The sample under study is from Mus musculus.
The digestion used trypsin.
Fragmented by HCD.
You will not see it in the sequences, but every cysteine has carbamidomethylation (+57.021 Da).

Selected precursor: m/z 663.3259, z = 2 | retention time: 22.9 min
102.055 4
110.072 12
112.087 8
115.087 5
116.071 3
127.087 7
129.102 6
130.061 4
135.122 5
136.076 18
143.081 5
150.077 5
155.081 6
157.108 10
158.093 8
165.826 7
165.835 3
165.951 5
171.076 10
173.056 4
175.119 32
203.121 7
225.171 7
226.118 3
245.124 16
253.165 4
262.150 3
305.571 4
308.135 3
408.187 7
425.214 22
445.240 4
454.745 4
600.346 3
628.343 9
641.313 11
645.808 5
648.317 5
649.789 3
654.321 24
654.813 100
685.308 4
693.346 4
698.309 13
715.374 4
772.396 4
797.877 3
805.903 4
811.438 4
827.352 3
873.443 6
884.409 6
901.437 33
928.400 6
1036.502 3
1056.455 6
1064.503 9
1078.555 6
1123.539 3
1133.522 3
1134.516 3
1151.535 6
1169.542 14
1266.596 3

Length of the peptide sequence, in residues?
Peptide length = 11 residues.

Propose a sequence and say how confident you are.
RLQTESGEYSR
Estimated probability: 0.99

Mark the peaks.
102.055 is imm. E, 112.087 is imm. R-NH3, 136.076 is imm. Y, 157.108 is y1-H2O, 158.093 is y1-NH3, 175.119 is y1, 245.124 is y2-NH3, 253.165 is b2-NH3, 262.150 is y2, 408.187 is y3-NH3, 425.214 is y3, 600.346 is a5, 628.343 is b5, 654.321 is precursor-H2O^2, 654.813 is precursor-NH3^2, 698.309 is y6, 715.374 is b6, 772.396 is b7, 827.352 is y7, 873.443 is a8, 884.409 is b8-NH3, 901.437 is b8, 928.400 is y8, 1036.502 is a9, 1056.455 is y9, 1064.503 is b9, 1123.539 is a10, 1133.522 is b10-H2O, 1134.516 is b10-NH3, 1151.535 is b10, 1169.542 is y10

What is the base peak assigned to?
m/z 654.813 is precursor-NH3^2: the whole peptide after loss of ammonia.